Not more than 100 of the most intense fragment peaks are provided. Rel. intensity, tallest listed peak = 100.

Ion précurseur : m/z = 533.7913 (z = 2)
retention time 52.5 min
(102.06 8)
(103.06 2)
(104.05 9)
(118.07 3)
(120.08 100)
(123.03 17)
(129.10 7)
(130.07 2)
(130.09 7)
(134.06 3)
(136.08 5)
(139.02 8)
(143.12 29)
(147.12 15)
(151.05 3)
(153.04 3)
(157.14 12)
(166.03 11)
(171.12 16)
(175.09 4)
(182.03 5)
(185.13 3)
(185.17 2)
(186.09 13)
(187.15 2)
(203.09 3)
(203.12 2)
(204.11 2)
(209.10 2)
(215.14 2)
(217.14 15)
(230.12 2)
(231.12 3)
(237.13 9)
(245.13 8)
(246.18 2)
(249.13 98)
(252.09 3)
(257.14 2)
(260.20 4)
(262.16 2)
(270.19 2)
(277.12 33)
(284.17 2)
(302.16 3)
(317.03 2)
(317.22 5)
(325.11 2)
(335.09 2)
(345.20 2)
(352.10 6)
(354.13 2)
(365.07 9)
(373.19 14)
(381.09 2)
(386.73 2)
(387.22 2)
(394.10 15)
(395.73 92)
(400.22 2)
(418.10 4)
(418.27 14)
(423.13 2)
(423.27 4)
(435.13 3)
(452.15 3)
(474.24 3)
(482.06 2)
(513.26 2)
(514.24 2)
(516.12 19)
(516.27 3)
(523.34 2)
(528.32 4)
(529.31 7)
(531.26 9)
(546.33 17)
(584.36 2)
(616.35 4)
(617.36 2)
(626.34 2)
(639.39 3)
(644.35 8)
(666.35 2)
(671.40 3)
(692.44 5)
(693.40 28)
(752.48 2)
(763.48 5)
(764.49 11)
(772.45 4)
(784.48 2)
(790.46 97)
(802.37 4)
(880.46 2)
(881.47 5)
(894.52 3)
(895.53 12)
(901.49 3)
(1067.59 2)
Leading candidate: FEPFQTGIK
Reliability: 0.99
PTMs: none | Formula: C51H75N11O14 | Monoisotopic mass: 1065.5495 Da | Explained intensity: 68% | Bond coverage: 7 of 8 | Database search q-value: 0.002 | Source protein: ATP synthase subunit alpha (atpA, A0A1D2K0N9) | Measured neutral mass: 1065.568 Da | Residues whose order the peaks leave open: F1-E2
Peak assignments:
102.06: immonium E
120.08: immonium F
129.10: y1-H2O
130.09: y1-NH3
143.12: GI-CO internal
147.12: y1
171.12: GI internal
217.14: PF-CO internal
230.12: QT internal
245.13: PF internal
249.13: a2
260.20: y2
277.12: b2
317.22: y3
373.19: PFQ internal
386.73: y7-H2O++
395.73: y7++
418.27: y4
474.24: PFQT internal
528.32: y5-H2O
529.31: y5-NH3
531.26: PFQTG internal
546.33: y5
644.35: PFQTGI internal
693.40: y6
772.45: y7-H2O
790.46: y7
901.49: y8-H2O

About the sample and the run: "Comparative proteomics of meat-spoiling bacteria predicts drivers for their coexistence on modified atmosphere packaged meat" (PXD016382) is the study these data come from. Experimental condition: material: bacterial cells; medium: meat simulation medium; time: exponential growth phase. The proteins had been digested by trypsin. Spectra were acquired by HCD fragmentation; the instrument was Q Exactive HF-X.